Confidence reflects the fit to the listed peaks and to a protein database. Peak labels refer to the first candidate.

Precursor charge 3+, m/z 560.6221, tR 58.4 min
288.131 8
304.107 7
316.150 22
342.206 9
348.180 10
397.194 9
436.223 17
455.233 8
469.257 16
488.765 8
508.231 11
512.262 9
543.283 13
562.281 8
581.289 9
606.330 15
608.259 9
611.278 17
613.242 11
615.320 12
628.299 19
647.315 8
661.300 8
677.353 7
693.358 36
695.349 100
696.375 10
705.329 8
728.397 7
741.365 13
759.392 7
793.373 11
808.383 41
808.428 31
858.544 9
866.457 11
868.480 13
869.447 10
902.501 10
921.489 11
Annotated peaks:
436.223,y4
606.330,y6
693.358,y7
808.383,y8
921.489,y9
759.392,b7
628.299,b6-H2O
741.365,b7-H2O
316.150,internal IDS
342.206,internal IID
Peptide: TN[+0.9840]NTLTIIDSGIGMTK
How sure: 0.50
Not ruled out: TNN[+0.9840]TLTIIDSGIGMTK (confidence 0.40)
Neutral mass: 1678.844 Da

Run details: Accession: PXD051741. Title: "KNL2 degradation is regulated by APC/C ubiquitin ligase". Source organism: Arabidopsis thaliana. Sample conditions: extract: IgG bead affinity purification, in-gel tryptic digest. Proteins were proteolysed with trypsin. The data come from maXis.